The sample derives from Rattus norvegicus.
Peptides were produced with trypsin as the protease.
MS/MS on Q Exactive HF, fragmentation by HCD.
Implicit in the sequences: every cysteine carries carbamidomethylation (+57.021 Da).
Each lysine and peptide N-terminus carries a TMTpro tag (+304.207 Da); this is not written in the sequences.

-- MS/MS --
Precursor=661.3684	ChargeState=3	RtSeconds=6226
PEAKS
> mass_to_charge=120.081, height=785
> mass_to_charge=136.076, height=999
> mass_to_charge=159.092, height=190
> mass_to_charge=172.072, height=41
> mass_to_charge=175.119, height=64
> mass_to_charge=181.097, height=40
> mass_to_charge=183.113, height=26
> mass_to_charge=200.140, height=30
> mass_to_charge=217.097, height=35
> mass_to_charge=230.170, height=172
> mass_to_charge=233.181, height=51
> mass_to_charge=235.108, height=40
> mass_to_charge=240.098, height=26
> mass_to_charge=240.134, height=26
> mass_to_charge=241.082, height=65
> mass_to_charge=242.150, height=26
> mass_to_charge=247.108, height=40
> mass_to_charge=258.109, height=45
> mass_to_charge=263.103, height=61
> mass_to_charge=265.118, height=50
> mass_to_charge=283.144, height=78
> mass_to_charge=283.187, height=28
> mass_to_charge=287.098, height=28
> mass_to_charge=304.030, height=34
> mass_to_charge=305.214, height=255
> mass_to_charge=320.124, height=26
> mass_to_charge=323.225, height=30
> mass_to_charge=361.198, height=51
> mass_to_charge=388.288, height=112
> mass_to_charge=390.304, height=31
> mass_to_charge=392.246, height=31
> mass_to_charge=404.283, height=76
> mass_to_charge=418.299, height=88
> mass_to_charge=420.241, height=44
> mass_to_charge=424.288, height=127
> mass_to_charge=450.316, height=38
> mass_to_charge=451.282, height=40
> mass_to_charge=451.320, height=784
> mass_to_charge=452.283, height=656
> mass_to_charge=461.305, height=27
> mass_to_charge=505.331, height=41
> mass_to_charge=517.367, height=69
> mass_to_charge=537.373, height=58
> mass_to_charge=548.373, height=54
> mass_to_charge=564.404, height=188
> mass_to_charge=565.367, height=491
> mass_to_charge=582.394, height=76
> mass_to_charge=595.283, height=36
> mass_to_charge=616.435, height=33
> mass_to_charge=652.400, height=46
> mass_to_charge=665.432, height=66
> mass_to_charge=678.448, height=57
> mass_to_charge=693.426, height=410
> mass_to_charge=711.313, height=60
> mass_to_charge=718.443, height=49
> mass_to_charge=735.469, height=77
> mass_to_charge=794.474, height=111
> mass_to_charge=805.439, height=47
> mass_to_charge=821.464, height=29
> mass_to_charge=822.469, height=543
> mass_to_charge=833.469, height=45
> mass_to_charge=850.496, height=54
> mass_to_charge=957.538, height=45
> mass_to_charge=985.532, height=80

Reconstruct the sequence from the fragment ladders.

The neutral mass calculated from the precursor m/z 661.3684 and charge 3+ is 1981.083 Da.

y ladder, starting at 19.018 for water plus a proton, read from the C-terminus:
y1 451.320: +432.302 = K(+304.21)
y2 564.404: +113.084 = L/I
y3 678.448: +114.044 = N
y4 735.469: +57.021 = G
y5 850.496: +115.027 = D
MH+ exceeds the last y ion by 1131.59, corresponding to unidentified residues

b ladder, starting at 1.007 for a proton, read from the N-terminus:
b1 452.283: +451.276 = F with the terminal +304.21
b2 565.367: +113.084 = L/I
b3 693.426: +128.059 = Q
b4 822.469: +129.043 = E
b5 985.532: +163.063 = Y

Given the precursor mass, the b ion at 985.532 and the y ion at 850.496 break bonds that are 147.07 apart: F

So the match is FLQEYFDGNLK, and its mass works out to 1981.081 Da. The mass differences alone cannot distinguish L from I.

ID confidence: 0.99
Peak annotations:
- 136.076: imm(Y)
- 120.081: imm(F)
- 451.320: y1
- 452.283: b1
- 822.469: b4
- 565.367: b2
- 693.426: b3
- 305.214: whole tag
- 564.404: y2
- 424.288: a1
- 794.474: a4
- 985.532: b5
- 735.469: y4
- 665.432: a3
- 263.103: FD internal
- 537.373: a2
- 678.448: y3
- 850.496: y5
- 718.443: y4-NH3
- 805.439: b4-NH3
- 258.109: QE internal
- 957.538: a5
- 833.469: y5-NH3
- 172.072: GN internal
- 235.108: FD-CO internal
- 287.098: DGN internal
- 320.124: FDG internal
- 240.098: QE-H2O internal
- 242.150: LQ internal